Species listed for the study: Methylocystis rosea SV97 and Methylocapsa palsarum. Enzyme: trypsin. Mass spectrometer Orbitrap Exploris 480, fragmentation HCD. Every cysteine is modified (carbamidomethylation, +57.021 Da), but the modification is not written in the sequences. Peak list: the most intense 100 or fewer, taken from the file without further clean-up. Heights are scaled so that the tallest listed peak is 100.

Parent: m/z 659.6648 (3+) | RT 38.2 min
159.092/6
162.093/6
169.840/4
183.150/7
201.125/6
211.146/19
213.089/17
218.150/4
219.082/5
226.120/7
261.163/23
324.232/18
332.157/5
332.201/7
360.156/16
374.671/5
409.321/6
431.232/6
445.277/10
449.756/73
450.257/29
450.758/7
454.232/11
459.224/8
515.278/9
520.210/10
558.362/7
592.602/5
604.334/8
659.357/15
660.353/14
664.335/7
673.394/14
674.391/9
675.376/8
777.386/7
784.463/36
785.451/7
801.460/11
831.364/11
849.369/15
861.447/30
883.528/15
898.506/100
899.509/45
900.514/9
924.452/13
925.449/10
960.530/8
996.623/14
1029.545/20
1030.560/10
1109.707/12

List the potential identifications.
MSSVDIDTVMPQDLINAK, 0.99

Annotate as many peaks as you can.
* 218.15 = y2
* 332.20 = y3
* 445.28 = y4
* 558.36 = y5
* 673.39 = y6
* 801.46 = y7
* 898.51 = y8
* 449.76 = y8++
* 1029.55 = y9
* 515.28 = y9++
* 219.08 = b2
* 520.21 = b5
* 849.37 = b8
* 201.13 = y2-NH3
* 664.34 = y12-NH3++
* 831.36 = b8-H2O
* 226.12 = internal-PQ
* 454.23 = internal-PQDL
* 450.26 = y8++ 13C
* 450.76 = y8++ 13C2
* 899.51 = y8 13C
* 900.51 = y8 13C2

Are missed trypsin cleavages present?
Missed sites: 0.

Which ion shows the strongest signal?
That peak, m/z 898.506, is y8: the last 8 residues (PQDLINAK), charge 1+.

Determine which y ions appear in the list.
y2, y3, y4, y5, y6, y7, y8 and y9.